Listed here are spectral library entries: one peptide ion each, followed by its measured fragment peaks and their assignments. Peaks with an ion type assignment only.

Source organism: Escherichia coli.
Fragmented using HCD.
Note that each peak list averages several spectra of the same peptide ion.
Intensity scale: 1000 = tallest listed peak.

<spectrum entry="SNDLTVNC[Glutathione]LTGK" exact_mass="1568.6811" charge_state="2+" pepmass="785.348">
<m_z>129.103 130.087 147.113 173.129 185.056 201.124 202.083 204.135 215.140 229.119 230.078 299.099 300.083 305.183 312.157 317.110 330.167 402.199 418.267 430.193 513.230 514.218 531.244 826.344 940.389 1039.458 1122.494 1140.505 1253.590 1368.617</m_z>
<height>165 59 100 42 80 128 360 204 59 54 65 59 171 187 48 1000 46 75 64 64 66 47 61 50 187 186 56 331 70 54</height>
<ion>"y1-H2O" "y1-NH3" "y1" "int(TV-CO)" "b2-NH3" "int(TV)" "b2" "y2" "int(LT)" "int(DL)" "int(ND)" "b3-H2O" "b3-NH3" "y3" "int(DLT-H2O)" "b3" "int(DLT)" "a4" "y4" "b4" "b5-H2O" "b5-NH3" "b5" "y5" "y6" "y7" "y8-H2O" "y8" "y9" "y10"</ion>
</spectrum>
Posterior probability: 0.99